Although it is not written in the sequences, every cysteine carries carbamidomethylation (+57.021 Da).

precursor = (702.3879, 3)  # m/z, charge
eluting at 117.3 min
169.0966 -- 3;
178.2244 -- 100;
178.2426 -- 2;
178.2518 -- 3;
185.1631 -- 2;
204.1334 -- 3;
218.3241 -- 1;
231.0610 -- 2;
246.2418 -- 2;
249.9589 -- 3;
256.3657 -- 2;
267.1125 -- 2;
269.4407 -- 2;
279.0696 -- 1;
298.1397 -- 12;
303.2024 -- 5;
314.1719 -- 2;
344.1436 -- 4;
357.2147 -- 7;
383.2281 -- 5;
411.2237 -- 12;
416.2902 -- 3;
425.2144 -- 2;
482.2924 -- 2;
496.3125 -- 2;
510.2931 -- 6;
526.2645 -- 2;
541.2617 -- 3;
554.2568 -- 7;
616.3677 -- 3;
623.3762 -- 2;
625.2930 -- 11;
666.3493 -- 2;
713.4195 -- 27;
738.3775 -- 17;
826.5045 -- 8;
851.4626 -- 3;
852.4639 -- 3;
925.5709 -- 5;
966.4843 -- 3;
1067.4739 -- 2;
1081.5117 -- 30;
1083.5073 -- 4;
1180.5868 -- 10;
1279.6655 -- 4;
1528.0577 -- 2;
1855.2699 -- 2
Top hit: TSVHEAILDDVVLPAEIVGK
Chance of being right: 99%
Chemical formula: C94H157N23O31 | Share of listed intensity explained: 58% | Cleavages seen: 14 of 19 | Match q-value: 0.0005 | Source protein: Small ribosomal subunit protein eS7z (RPS7A, Q9C514) | Protein's organism: Arabidopsis thaliana | Specificity: one end was not made by the enzyme
Ions assigned: 169.0966 (internal-PA), 204.1334 (y2), 231.0610 (internal-DD), 298.1397 (internal-PAE), 303.2024 (y3), 314.1719 (internal-EAI), 344.1436 (internal-LDD), 357.2147 (y7²⁺), 411.2237 (internal-LPAE), 416.2902 (y4), 425.2144 (b4), 510.2931 (internal-PAEIV), 526.2645 (a5), 541.2617 (b10²⁺), 554.2568 (b5), 616.3677 (y6), 625.2930 (b6), 713.4195 (y7), 738.3775 (b7), 826.5045 (y8), 851.4626 (b8), 852.4639 (b8 13C), 925.5709 (y9), 966.4843 (b9), 1081.5117 (b10), 1180.5868 (b11), 1279.6655 (b12)

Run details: The analysed material came from Arabidopsis thaliana. Recorded for this sample: strain: Col-0; method: IP-MS, 140 min gradient, Orbitrap. Digested with trypsin. Fragmentation method: HCD.